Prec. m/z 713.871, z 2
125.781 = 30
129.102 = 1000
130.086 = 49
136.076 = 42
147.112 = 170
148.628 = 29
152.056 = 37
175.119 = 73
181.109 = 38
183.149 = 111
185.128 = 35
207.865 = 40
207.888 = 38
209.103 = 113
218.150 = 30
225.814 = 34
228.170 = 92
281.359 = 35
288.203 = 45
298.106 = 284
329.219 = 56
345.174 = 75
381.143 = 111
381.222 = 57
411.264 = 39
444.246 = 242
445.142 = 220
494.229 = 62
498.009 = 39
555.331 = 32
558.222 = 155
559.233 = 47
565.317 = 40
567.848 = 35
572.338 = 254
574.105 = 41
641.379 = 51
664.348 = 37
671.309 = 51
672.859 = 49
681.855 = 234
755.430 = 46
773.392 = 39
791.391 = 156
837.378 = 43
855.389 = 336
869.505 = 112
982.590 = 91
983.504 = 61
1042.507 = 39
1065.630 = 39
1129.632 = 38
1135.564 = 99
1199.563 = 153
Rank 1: KVTDKPSLLM(+15.99)C(+47.98)K (prob. 0.90)
Monoisotopic mass: 1425.7207 Da; Share of listed intensity explained: 71%; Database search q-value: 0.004; Stretches of unproven order: K1-V2, P6-S7
Peak annotations:
125.781 = 30 (unknown)
129.102 = 1000 (y1-H2O)
130.086 = 49 (y1-NH3)
136.076 = 42 (unknown)
147.112 = 170 (y1)
148.628 = 29 (unknown)
152.056 = 37 (unknown)
175.119 = 73 (unknown)
181.109 = 38 (unknown)
183.149 = 111 (unknown)
185.128 = 35 (unknown)
207.865 = 40 (unknown)
207.888 = 38 (unknown)
209.103 = 113 (unknown)
218.150 = 30 (unknown)
225.814 = 34 (unknown)
228.170 = 92 (b2)
281.359 = 35 (unknown)
288.203 = 45 (unknown)
298.106 = 284 (y2)
329.219 = 56 (b3)
345.174 = 75 (internal TDK)
381.143 = 111 (y3-CH4SO)
381.222 = 57 (unknown)
411.264 = 39 (unknown)
444.246 = 242 (b4)
445.142 = 220 (y3)
494.229 = 62 (y4-CH4SO)
498.009 = 39 (unknown)
555.331 = 32 (unknown)
558.222 = 155 (y4)
559.233 = 47 (unknown)
565.317 = 40 (b10++)
567.848 = 35 (unknown)
572.338 = 254 (b5)
574.105 = 41 (unknown)
641.379 = 51 (unknown)
664.348 = 37 (unknown)
671.309 = 51 (y5)
672.859 = 49 (unknown)
681.855 = 234 (unknown)
755.430 = 46 (unknown)
773.392 = 39 (unknown)
791.391 = 156 (y7-CH4SO)
837.378 = 43 (y7-H2O)
855.389 = 336 (y7)
869.505 = 112 (b8)
982.590 = 91 (b9)
983.504 = 61 (unknown)
1042.507 = 39 (unknown)
1065.630 = 39 (b10-CH4SO)
1129.632 = 38 (b10)
1135.564 = 99 (y10-CH4SO)
1199.563 = 153 (y10)

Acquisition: The peptides result from digestion with trypsin. MS2 spectra: HCD, acquired on Q Exactive.